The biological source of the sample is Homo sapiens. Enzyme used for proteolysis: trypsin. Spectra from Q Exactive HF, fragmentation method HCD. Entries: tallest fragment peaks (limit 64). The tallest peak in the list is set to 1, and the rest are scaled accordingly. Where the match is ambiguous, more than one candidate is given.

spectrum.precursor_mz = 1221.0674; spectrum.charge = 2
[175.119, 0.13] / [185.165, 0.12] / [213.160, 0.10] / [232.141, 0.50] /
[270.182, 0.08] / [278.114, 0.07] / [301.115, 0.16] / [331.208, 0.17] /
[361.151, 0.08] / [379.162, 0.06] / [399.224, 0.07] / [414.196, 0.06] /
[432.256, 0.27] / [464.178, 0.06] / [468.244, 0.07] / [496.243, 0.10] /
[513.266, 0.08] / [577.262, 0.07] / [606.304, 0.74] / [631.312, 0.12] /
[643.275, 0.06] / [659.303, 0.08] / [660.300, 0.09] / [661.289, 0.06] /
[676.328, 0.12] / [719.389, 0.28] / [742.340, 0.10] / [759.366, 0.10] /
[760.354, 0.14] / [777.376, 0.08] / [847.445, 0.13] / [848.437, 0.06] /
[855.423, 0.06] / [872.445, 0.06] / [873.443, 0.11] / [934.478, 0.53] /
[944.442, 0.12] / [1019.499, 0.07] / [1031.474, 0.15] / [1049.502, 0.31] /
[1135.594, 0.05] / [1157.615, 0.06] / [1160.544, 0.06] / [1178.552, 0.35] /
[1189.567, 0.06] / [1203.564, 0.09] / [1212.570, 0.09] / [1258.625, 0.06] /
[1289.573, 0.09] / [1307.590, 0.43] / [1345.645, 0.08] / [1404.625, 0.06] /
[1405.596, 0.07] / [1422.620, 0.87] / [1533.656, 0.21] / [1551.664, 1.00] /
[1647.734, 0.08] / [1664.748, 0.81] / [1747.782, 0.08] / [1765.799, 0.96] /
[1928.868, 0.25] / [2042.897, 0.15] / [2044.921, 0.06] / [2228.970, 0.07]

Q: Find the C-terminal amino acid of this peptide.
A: R (arginine).

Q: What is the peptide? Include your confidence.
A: VLGENYTLEDEEDSQIC[Propionamide]TVGR
Conf.: 0.99

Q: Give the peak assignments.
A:
175.119	y1
185.165	a2
213.160	b2
232.141	y2
270.182	b3
278.114	int NY
301.115	int GEN
331.208	y3
361.151	int NYT-H2O
379.162	int NYT
399.224	b4
414.196	int LGEN
432.256	y4
464.178	int GENY
496.243	b5-NH3
513.266	b5
606.304	y5
659.303	b6-NH3
676.328	b6
719.389	y6
759.366	b7-H2O
760.354	b7-NH3
777.376	b7
847.445	y7
872.445	b8-H2O
873.443	b8-NH3
934.478	y8
1019.499	b9
1049.502	y9
1160.544	y10-H2O
1178.552	y10
1289.573	y11-H2O
1307.590	y11
1404.625	y12-H2O
1405.596	y12-NH3
1422.620	y12
1533.656	y13-H2O
1551.664	y13
1647.734	y14-NH3
1664.748	y14
1747.782	y15-H2O
1765.799	y15
1928.868	y16
2042.897	y17
2228.970	y19

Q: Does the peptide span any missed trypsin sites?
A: No site was missed.

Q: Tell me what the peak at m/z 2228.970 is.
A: That peak, m/z 2228.970, is y19: the last 19 residues (GENYTLEDEEDSQICTVGR), charge 1+.

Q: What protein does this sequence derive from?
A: 116 kDa U5 small nuclear ribonucleoprotein component (EFTUD2, Q15029), residues 509 to 529.

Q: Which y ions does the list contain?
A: y1, y2, y3, y4, y5, y6, y7, y8, y9, y10, y11, y12, y13, y14, y15, y16, y17 and y19.